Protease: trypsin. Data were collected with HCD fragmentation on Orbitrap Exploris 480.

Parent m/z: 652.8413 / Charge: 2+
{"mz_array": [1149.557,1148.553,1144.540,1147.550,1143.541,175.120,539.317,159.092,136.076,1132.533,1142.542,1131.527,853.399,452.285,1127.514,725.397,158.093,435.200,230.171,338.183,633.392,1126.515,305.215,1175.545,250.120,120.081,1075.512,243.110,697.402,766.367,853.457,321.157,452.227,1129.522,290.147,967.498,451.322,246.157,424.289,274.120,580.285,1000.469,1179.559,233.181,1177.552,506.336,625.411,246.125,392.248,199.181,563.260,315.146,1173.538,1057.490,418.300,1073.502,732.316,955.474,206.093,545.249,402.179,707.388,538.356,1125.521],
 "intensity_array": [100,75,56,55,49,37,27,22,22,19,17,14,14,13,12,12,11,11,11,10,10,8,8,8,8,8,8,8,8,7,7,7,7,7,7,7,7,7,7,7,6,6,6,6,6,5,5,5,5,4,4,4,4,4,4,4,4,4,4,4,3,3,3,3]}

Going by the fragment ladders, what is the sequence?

The precursor m/z of 652.8413 at charge 2+ translates to a neutral mass of 1303.668 Da.

The y ladder begins at 19.018 (water plus a proton) and is read from the C-terminus:
y1 175.120: +156.102 = R
y2 338.183: +163.063 = Y
y3 452.227: +114.044 = N
y4 580.285: +128.058 = Q
y5 766.367: +186.082 = W
y6 853.399: +87.032 = S
Taking the last y ion from MH+ leaves 451.28 = F with the terminal +304.21

b series, N-terminal end first, starting from the mass of a proton (1.007):
b1 452.285: +451.278 = F with the terminal +304.21
b2 539.317: +87.032 = S
b3 725.397: +186.080 = W
b4 853.457: +128.060 = Q
b5 967.498: +114.041 = N
Remaining mass between the last b ion and MH+ - H2O: 319.17 = possibly R + Y

The matched sequence, [TMTpro]-FSWQNYR, has a theoretical mass of 1303.663 Da.

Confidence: 99%
Peak assignments: 120.081 immonium F, 136.076 immonium Y, 158.093 y1-NH3, 159.092 immonium W, 175.120 y1, 305.215 intact tag, 321.157 y2-NH3, 338.183 y2, 402.179 internal SWQ, 424.289 a1, 435.200 y3-NH3, 452.227 y3, 452.285 b1, 539.317 b2, 563.260 y4-NH3, 580.285 y4, 697.402 a3, 707.388 b3-H2O, 725.397 b3, 766.367 y5, 853.399 y6, 853.457 b4, 967.498 b5